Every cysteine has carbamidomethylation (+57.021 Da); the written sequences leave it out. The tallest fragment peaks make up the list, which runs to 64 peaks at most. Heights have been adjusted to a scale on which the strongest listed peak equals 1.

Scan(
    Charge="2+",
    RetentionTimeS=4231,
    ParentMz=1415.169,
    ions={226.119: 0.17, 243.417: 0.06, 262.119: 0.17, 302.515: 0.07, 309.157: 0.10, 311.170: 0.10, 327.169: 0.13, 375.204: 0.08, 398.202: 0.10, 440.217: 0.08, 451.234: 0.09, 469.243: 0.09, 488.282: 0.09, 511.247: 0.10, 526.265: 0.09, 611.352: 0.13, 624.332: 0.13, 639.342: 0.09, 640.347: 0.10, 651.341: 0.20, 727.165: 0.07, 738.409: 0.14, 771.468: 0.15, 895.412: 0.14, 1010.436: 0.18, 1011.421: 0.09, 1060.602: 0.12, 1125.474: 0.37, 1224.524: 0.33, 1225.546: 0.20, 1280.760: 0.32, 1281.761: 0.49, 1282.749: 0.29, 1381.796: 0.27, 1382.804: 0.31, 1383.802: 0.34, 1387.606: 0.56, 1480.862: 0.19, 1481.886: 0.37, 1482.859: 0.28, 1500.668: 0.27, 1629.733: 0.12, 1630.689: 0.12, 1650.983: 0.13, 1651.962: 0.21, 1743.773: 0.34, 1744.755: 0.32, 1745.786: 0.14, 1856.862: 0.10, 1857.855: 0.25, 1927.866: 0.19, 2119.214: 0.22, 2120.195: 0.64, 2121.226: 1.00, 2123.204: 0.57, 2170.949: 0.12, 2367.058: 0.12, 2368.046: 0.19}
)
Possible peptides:
1. FNLSPVNEALNELYVDDEDYEALR at M+1 | probable
Elemental formula: C125H186N30O45 | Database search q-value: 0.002 | Species: Craspedostauros australis | Precursor neutral mass: 2828.323 Da (M+1 peak) | Residues whose order the peaks leave open: F1-N2, P5-V6, N7-E8, E18-D19, E21-R24
Marked peaks:
262.119  b2
311.170  internal PVN
375.204  b3
398.202  internal SPVN
488.282  y4
511.247  internal PVNEA
624.332  internal PVNEAL
640.347  b6-18
651.341  y5
895.412  y7
1010.436  y8
1125.474  y9
1224.524  y10
1387.606  y11
1500.668  y12
1629.733  y13
1743.773  y14
1856.862  y15
1857.855  y15 M+1
1927.866  y16
2170.949  y18
2367.058  y20
2368.046  y20 M+1

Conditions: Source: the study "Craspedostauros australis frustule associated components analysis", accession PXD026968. The sample material stems from Craspedostauros australis. Conditions of this sample: material: frustule (cell wall) extract. The peptides come from proteins digested with trypsin. For these measurements the instrument was Q Exactive HF.